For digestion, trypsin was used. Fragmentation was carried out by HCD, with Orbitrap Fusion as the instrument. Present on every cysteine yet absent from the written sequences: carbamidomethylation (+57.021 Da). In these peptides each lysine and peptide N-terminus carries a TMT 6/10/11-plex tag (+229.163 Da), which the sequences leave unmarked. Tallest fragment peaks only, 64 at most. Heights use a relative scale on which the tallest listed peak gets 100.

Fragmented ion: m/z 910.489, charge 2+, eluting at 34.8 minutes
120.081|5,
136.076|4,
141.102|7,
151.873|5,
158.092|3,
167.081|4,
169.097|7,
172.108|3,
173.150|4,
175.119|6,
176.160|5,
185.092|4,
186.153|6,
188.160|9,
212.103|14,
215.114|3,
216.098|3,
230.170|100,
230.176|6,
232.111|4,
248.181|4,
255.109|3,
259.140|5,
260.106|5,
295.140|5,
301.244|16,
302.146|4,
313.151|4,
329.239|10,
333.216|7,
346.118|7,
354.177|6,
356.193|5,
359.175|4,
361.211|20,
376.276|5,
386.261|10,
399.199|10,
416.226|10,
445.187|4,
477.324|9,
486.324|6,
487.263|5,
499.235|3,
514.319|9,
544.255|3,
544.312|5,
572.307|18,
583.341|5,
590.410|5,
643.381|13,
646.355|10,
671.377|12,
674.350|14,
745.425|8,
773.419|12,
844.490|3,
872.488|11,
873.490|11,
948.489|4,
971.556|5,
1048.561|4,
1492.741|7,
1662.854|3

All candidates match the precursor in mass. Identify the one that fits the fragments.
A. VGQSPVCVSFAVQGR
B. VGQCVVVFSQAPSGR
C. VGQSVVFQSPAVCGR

Final answer: B, VGQCVVVFSQAPSGR.

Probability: 0.99
Explained peaks:
* 120.081 = imm. F
* 158.092 = y1-NH3
* 175.119 = y1
* 215.114 = y2-NH3
* 230.170 = cleaved tag
* 301.244 = a1
* 302.146 = y3-NH3
* 313.151 = int APSG
* 329.239 = b1
* 346.118 = int GQC
* 359.175 = int CVV
* 386.261 = b2
* 399.199 = y4-NH3
* 416.226 = y4
* 445.187 = int GQCV
* 486.324 = a3
* 487.263 = y5
* 514.319 = b3
* 646.355 = a4
* 674.350 = b4
* 745.425 = a5
* 773.419 = b5
* 844.490 = a6
* 872.488 = b6
* 873.490 = b6 M+1
* 948.489 = y9
* 971.556 = b7